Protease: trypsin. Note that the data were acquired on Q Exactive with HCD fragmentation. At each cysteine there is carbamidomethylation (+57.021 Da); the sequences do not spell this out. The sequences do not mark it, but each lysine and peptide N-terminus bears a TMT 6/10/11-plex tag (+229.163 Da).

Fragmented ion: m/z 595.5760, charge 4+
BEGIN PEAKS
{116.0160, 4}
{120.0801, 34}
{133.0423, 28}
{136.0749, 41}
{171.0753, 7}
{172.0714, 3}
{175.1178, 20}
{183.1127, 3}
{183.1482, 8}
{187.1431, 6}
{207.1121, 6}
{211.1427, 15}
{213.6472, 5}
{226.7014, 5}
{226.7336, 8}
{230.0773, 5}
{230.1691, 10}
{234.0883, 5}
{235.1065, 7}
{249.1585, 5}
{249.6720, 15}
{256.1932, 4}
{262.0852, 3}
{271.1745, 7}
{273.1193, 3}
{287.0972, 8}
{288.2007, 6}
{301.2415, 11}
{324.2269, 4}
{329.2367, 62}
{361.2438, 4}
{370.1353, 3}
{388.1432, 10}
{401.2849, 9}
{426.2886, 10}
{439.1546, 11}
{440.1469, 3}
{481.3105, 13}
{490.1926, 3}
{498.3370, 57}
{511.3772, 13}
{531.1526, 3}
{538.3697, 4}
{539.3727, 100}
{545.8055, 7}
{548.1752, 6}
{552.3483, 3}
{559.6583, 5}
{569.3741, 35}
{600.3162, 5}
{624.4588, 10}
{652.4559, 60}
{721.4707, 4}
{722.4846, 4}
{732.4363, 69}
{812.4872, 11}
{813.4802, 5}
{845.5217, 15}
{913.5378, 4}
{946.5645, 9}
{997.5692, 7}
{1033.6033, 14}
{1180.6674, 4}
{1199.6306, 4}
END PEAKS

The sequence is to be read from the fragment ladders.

Charge 4+ and m/z 595.5760 put the neutral mass of the precursor at 2378.275 Da.

y ladder (C-terminus first), start = water + proton (19.018):
y1 175.1178: +156.1000 = R
y2 288.2007: +113.0829 = L/I
y3 401.2849: +113.0842 = L/I
y4 498.3370: +97.0521 = P
y5 569.3741: +71.0371 = A
y6 732.4363: +163.0622 = Y
y7 845.5217: +113.0854 = L/I
y8 946.5645: +101.0428 = T
y9 1033.6033: +87.0388 = S
y10 1180.6674: +147.0641 = F
From the last y ion up to MH+: 1198.61 = residues left unassigned

b series read N-terminus first; origin at a proton (1.007):
b1 329.2367: +328.2294 = V with the terminal +229.16
b2 426.2886: +97.0519 = P
b3 539.3727: +113.0841 = L/I
b4 652.4559: +113.0832 = L/I
b5 812.4872: +160.0313 = C(+57.02)
b6 913.5378: +101.0506 = T
b? 1199.6306: +286.0928 = residues left unassigned

So far the sequence reads VPLLCT[286.0928]FSTLYAPLLR, with masses in place of the unread parts. Leu and Ile weigh the same, so both are written L.

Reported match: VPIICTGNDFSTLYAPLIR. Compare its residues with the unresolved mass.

GND weighs 286.091, for the gap of 286.0928.
Calculated mass 2378.287 Da; observed 2378.275 Da.

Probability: 99%
Assignments: 120.0801 imm(F), 133.0423 imm(C(cam)), 136.0749 imm(Y), 172.0714 int GN, 175.1178 y1, 183.1482 int PI-CO, 207.1121 int FS-CO, 211.1427 int PI, 230.0773 int ND, 230.1691 whole tag, 234.0883 int CT-CO, 235.1065 int FS, 249.6720 y4++, 262.0852 int CT, 271.1745 y2-NH3, 273.1193 int TGN, 287.0972 int GND, 288.2007 y2, 301.2415 a1, 324.2269 int PII, 329.2367 b1, 388.1432 int TGND, 401.2849 y3, 426.2886 b2, 481.3105 y4-NH3, 498.3370 y4, 511.3772 a3, 539.3727 b3, 552.3483 y5-NH3, 569.3741 y5, 624.4588 a4, 652.4559 b4, 732.4363 y6, 812.4872 b5, 813.4802 b5 13C, 845.5217 y7, 913.5378 b6, 946.5645 y8, 1033.6033 y9, 1180.6674 y10, 1199.6306 b9